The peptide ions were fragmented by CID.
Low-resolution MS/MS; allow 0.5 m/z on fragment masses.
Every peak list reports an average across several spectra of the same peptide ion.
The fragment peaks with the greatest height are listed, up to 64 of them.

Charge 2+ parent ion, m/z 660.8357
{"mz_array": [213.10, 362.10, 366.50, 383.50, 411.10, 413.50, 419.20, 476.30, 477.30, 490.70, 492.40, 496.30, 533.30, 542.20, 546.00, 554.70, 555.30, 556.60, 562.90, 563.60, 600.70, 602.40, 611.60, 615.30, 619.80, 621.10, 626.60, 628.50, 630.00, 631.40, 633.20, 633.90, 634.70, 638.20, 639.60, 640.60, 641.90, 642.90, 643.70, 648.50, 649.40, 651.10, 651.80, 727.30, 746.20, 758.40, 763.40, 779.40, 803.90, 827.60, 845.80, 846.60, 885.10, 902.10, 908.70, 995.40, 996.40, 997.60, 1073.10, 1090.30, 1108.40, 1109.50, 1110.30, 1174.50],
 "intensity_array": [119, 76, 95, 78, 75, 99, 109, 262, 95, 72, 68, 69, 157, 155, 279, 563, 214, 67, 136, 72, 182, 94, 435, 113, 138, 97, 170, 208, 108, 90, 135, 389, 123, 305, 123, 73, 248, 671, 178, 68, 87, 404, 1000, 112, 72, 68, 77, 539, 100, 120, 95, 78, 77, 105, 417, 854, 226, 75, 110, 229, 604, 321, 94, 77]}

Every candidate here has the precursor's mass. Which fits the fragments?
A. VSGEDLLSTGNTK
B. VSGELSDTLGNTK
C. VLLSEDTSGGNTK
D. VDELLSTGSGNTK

VLLSEDTSGGNTK, labeled C.

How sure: almost certain
Ion assignments:
  213.10 b2
  362.10 y3
  413.50 b4
  419.20 y4
  476.30 y5
  477.30 y5 iso1
  542.20 b5
  554.70 y11^2
  611.60 y12^2
  651.80 precursor-18^2
  758.40 b7
  779.40 y8
  908.70 y9
  995.40 y10
  996.40 y10 iso1
  1108.40 y11
  1109.50 y11 iso1
  1174.50 b12